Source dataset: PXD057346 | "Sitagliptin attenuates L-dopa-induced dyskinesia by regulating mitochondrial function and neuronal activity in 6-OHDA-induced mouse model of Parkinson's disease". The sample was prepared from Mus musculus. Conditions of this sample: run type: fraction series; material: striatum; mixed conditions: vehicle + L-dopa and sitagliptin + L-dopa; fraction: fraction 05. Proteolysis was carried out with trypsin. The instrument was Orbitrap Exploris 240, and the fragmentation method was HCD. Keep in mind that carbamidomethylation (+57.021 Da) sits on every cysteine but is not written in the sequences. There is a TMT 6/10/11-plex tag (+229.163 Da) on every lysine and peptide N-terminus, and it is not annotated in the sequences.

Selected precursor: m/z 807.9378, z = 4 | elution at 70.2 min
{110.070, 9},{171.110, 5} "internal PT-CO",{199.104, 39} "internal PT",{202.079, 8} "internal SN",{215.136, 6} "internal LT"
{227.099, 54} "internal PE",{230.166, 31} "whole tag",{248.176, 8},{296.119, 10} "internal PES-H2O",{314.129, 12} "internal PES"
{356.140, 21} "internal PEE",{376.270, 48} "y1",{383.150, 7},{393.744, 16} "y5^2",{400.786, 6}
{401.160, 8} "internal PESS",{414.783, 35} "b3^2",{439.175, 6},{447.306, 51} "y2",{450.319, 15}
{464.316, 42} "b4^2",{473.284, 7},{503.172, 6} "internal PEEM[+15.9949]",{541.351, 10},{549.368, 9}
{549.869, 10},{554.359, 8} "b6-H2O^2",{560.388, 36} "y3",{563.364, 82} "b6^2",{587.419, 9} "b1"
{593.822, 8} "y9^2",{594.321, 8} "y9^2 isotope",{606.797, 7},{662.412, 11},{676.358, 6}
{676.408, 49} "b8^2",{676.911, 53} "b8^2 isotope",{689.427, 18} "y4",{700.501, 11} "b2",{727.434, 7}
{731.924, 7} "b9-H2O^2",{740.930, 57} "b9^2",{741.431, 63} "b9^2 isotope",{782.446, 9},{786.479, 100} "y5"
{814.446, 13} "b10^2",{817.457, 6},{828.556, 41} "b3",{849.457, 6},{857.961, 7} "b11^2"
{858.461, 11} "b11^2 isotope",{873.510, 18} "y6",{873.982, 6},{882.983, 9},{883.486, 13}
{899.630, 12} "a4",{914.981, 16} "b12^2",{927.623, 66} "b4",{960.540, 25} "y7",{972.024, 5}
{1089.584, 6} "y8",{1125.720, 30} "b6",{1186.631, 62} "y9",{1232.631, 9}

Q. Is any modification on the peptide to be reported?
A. Yes, list oxidation on M10.

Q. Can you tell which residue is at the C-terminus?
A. Lysine, symbol K.

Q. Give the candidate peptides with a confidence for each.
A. KLQVPTPEEM[+15.9949]SNLTPESSPELAK
Chance of being right: 0.99
Other contenders: none close

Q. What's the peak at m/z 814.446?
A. m/z 814.446 is assigned as b10^2, that is, the first 10 residues (KLQVPTPEEM), charge 2+.

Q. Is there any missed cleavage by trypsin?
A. The peptide has 1, after K1.

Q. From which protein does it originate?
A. Serine/threonine-protein kinase BRSK2 (Brsk2, Q69Z98), residues 497 to 519.